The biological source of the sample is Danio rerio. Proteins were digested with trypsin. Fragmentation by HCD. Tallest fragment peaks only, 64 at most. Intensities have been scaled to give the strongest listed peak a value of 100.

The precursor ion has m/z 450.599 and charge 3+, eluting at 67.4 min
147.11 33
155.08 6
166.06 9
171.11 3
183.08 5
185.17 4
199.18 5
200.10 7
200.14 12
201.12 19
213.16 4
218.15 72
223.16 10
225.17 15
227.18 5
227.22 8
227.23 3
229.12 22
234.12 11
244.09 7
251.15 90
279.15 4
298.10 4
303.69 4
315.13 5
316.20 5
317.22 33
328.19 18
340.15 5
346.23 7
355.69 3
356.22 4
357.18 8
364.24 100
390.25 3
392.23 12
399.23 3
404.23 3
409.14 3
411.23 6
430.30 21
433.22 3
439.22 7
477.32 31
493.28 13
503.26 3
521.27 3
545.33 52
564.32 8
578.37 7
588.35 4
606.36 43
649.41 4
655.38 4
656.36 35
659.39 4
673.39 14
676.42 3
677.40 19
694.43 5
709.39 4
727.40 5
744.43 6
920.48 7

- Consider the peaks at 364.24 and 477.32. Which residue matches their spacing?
  Difference 113.08, in line with leucine or isoleucine (L/I) (residue mass 113.08).

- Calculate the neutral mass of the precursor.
  Evaluating 3 × (m/z − 1.00728) gives 1348.775 Da.

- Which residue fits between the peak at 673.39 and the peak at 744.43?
  Between the peaks lies a gap of 71.04, matching alanine (A), for which the residue mass is 71.04.

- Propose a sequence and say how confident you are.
  LHLLEAQDLVAK
P(correct): 99%

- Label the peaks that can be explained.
  147.11 → y1
171.11 → int(VA)
185.17 → int(LV-CO)
199.18 → int(LL-CO)
200.10 → int(AQ)
200.14 → y2-H2O
201.12 → y2-NH3
213.16 → int(LV)
218.15 → y2
223.16 → a2
227.18 → int(LL)
229.12 → int(DL)
244.09 → int(QD)
251.15 → b2
303.69 → b5++
315.13 → int(AQD)
317.22 → y3
328.19 → int(DLV)
346.23 → b3-H2O
356.22 → int(LLE)
357.18 → int(QDL)
364.24 → b3
399.23 → int(DLVA)
430.30 → y4
477.32 → b4
493.28 → int(HLLE)
545.33 → y5
578.37 → a5
588.35 → b5-H2O
606.36 → b5
649.41 → a6
655.38 → y6-H2O
656.36 → y6-NH3
659.39 → b6-H2O
673.39 → y6
677.40 → b6
727.40 → y7-NH3
744.43 → y7
920.48 → b8

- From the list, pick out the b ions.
  b2, b3, b4, b5, b6 and b8.

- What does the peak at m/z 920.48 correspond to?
  Peak m/z 920.48 -> b8: the first 8 residues (LHLLEAQD), charge 1+.

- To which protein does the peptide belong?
  Extended synaptotagmin-1 isoform X1 (esyt1b, A0A8N7T8M6), residues 1413 to 1424.

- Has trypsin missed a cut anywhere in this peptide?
  None were missed.